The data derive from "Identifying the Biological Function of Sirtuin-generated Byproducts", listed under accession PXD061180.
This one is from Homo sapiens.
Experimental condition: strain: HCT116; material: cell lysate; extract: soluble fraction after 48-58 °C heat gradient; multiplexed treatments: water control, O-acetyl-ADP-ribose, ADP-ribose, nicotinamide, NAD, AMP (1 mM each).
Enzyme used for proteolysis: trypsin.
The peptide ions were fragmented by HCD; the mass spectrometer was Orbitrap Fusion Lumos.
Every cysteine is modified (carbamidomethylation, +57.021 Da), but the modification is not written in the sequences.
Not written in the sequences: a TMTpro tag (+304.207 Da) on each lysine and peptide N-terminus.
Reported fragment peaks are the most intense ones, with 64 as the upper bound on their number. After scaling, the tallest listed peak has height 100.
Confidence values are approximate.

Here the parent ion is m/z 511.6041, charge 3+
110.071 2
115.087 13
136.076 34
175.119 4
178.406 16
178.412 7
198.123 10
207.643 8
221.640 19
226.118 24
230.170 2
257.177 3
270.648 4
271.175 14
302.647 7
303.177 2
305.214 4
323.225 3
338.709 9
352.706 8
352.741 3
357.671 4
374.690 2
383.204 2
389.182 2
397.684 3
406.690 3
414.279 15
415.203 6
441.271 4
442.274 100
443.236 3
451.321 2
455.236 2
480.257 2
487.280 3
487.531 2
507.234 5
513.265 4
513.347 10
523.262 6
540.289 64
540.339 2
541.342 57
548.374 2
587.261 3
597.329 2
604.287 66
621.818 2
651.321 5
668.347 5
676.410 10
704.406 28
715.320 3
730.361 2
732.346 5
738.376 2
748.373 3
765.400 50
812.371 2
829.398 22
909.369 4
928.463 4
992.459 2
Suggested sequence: HVYPQPGM(ox)QR - 0.99
Monoisotopic mass: 1531.7890 Da | Precursor error: +0.9 ppm | Explained intensity: 83% | Cleavages seen: 8 of 9 | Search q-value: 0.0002 | Taxon: Homo sapiens | Measured neutral mass: 1531.790 Da | Peptide ends: one end was not made by the enzyme | Order taken from the database: G7-M8
Peaks accounted for:
175.119: y1
303.177: y2
507.234: y4
604.287: y5
302.647: y5^2+
732.346: y6
829.398: y7
415.203: y7^2+
992.459: y8
442.274: b1
221.640: b1^2+
541.342: b2
271.175: b2^2+
704.406: b3
352.706: b3^2+
443.236: y4-CH4SO
540.289: y5-CH4SO
587.261: y5-NH3
270.648: y5-CH4SO^2+
668.347: y6-CH4SO
715.320: y6-NH3
765.400: y7-CH4SO
812.371: y7-NH3
383.204: y7-CH4SO^2+
406.690: y7-NH3^2+
928.463: y8-CH4SO
414.279: a1
513.347: a2
676.410: a3
198.123: int. PQ-CO
226.118: int. PQ
389.182: int. YPQ
110.071: immonium H
136.076: immonium Y
305.214: cleaved tag